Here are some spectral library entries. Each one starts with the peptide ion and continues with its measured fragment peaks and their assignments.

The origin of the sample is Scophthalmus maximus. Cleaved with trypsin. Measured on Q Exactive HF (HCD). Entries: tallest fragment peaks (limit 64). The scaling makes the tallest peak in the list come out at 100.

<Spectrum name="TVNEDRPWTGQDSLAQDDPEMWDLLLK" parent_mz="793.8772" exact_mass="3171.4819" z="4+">
<mz_values>110.071 120.081 129.102 136.076 147.112 159.092 173.128 175.119 200.103 201.123 225.961 227.103 244.093 260.197 359.119 373.282 430.156 434.220 568.797 572.808 601.396 634.776 635.269 642.802 661.332 700.319 709.352 715.326 730.336 734.829 735.323 735.834 743.835 786.364 787.484 787.753 788.076 788.434 789.388 791.373 800.385 888.469 899.421 918.508 933.457 938.504 995.042 995.544 996.025 998.485 1047.549 1084.515 1099.534 1108.563 1144.604 1156.545 1189.665 1260.645 1374.660 1399.634 1486.652 1487.673 1599.732 1600.768</mz_values>
<intensity_values>16 27 21 23 24 16 100 15 24 42 12 22 18 12 19 13 16 10 10 80 12 12 12 12 12 20 10 11 10 18 30 21 29 10 34 13 24 24 11 13 12 12 12 38 12 37 13 23 14 16 22 10 12 10 62 10 14 11 19 12 10 10 15 10</intensity_values>
<ion>"" "" "y1-H2O" "" "y1" "imm. W" "a2" "" "AQ internal" "b2" "" "PE internal" "NE internal" "y2" "NED internal" "y3" "AQDD internal" "" "" "y9(2+)" "y5" "" "" "b11(2+)" "" "b12(2+)" "" "b6" "" "b13-H2O(2+)" "b13-NH3(2+)" "" "b13(2+)" "" "y6" "" "" "" "prec-H2O(4+)" "b14-H2O(2+)" "b14(2+)" "" "" "y7" "" "" "" "" "" "b8" "y8" "" "b9" "" "y9" "b10" "" "" "y11" "b12" "b13" "" "b14" ""</ion>
</Spectrum>
Assignment confidence: 99%